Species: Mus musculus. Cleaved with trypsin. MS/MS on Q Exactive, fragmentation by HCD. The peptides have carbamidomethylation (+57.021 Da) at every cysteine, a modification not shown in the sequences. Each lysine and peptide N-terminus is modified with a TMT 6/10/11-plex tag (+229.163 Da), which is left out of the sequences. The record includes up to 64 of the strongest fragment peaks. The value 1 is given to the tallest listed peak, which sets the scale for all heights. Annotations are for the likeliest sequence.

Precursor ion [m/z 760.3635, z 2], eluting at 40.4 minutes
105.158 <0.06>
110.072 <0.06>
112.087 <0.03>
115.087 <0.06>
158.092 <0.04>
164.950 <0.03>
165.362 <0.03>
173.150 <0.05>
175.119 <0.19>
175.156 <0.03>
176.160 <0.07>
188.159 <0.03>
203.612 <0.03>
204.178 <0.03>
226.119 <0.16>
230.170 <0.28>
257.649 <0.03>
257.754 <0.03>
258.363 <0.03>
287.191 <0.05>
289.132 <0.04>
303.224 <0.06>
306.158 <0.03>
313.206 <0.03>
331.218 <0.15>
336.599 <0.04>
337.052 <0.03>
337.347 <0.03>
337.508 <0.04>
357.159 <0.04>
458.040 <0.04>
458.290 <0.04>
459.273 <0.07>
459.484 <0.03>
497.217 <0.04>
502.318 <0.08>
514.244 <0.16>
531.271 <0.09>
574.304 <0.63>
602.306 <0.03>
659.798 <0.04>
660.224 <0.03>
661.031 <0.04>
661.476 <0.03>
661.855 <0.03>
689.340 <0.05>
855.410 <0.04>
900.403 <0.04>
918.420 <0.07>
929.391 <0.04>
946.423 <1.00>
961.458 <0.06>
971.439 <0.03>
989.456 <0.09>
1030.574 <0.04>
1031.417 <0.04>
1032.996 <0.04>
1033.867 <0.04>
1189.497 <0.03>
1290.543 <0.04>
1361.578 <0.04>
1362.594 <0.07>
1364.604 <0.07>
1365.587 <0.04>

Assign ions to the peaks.
| m/z | ion |
|---|---|
| 112.087 | R-NH3 immonium |
| 158.092 | y1-NH3+ |
| 175.119 | y1+ |
| 226.119 | internal-PQ |
| 230.170 | cleaved tag |
| 289.132 | y2-NH3+ |
| 303.224 | a1+ |
| 306.158 | y2+ |
| 331.218 | b1+ |
| 357.159 | internal-PQM |
| 459.273 | b2+ |
| 514.244 | y4-NH3+ |
| 531.271 | y4+ |
| 574.304 | b3+ |
| 602.306 | y5+ |
| 689.340 | y6+ |
| 900.403 | b6-H2O+ |
| 918.420 | b6+ |
| 929.391 | y8-NH3+ |
| 946.423 | y8+ |
| 961.458 | a7+ |
| 971.439 | b7-H2O+ |
| 989.456 | b7+ |

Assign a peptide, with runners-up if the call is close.
TQDPCSAPQMR
Estimated confidence: near certain, 99%
Other possibilities: -

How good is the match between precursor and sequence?
The expected m/z is 760.3634, making the error +0.2 ppm.

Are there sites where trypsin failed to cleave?
Missed sites: 0.